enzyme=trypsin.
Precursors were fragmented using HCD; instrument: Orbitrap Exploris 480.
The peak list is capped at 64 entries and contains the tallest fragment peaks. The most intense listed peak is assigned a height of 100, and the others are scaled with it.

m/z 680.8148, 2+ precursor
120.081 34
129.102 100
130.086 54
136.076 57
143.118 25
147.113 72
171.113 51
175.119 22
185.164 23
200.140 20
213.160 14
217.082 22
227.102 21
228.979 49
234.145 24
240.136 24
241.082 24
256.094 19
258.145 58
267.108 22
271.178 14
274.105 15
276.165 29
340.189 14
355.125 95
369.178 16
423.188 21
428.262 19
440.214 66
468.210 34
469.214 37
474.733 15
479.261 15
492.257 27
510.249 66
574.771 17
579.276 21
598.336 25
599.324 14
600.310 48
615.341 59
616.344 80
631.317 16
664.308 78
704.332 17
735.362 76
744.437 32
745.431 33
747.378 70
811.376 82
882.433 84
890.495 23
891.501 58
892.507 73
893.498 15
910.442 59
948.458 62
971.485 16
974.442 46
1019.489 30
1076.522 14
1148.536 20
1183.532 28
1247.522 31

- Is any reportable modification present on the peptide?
  Yes, the following: oxidation on M10.

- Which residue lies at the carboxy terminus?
  Arginine, symbol R.

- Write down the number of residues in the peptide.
  It contains 12 residues.

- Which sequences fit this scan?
    IGSEYFGDLM[Oxidation]GR: confident, 99%

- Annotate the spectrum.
  175.119 y1
492.257 y4
664.308 y6
811.376 y7
974.442 y8
1247.522 y11
171.113 b2
258.145 b3
428.262 y4-CH4SO
600.310 y6-CH4SO
747.378 y7-CH4SO
910.442 y8-CH4SO
1183.532 y11-CH4SO
240.136 b3-H2O
369.178 b4-H2O
143.118 a2
256.094 internal GSE-H2O
274.105 internal GSE
120.081 Imm-F
136.076 Imm-Y

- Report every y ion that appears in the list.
  y1, y4, y6, y7, y8 and y11.

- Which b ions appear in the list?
  b2 and b3.